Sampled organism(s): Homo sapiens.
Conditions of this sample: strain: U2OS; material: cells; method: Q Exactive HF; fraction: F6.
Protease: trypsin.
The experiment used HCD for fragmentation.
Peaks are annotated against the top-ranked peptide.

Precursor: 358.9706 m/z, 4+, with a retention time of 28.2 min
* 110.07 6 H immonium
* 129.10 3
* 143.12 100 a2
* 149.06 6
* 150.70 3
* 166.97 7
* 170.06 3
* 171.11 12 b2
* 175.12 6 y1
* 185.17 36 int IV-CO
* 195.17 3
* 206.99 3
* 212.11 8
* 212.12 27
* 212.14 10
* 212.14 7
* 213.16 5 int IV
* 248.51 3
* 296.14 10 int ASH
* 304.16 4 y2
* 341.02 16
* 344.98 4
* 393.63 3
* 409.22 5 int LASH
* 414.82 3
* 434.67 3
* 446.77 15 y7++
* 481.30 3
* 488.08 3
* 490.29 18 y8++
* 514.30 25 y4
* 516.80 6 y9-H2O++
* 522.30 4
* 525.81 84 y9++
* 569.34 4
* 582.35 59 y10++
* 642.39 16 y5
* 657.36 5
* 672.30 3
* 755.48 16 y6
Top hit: GIVLASHLKPLER (confident)
Intensity explained: 76%
Protein: Dynein axonemal assembly factor 19 (DNAAF19, Q8IW40)
Residues: 49-61
Neutral mass: 1431.853 Da
Residues the ladder does not order: G1-I2, P10-L11